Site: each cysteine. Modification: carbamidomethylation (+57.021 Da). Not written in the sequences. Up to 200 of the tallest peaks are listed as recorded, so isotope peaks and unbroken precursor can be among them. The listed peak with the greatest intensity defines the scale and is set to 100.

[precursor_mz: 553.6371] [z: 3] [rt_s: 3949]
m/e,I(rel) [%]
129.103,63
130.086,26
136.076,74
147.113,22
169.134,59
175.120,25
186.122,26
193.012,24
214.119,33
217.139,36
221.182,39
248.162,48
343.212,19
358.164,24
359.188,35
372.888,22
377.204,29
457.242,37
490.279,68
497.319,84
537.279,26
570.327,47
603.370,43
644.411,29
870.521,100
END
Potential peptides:
#1 DKNVLVNGSELLETK, probability 0.99
Calculated monoisotopic mass: 1657.8887 Da
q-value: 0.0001
Stretches of unproven order: D1-V4, V6-E10
What each peak is:
y(1)-H2O 129.103
y(1)-NH3 130.086
y(1) 147.113
y(2) 248.162
y(3) 377.204
b(4) 457.242
b(5) 570.327
y(5) 603.370

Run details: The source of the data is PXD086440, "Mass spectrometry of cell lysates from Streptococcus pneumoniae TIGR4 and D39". The study's record names Streptococcus pneumoniae TIGR4 and Streptococcus pneumoniae D39. Conditions of this sample: strain: TIGR4; genotype: wild type; material: cell lysate; extract: size-exclusion fractions 4-5, >10 kDa, SDS-PAGE band. Enzyme: trypsin. Analysis was carried out on Q Exactive HF.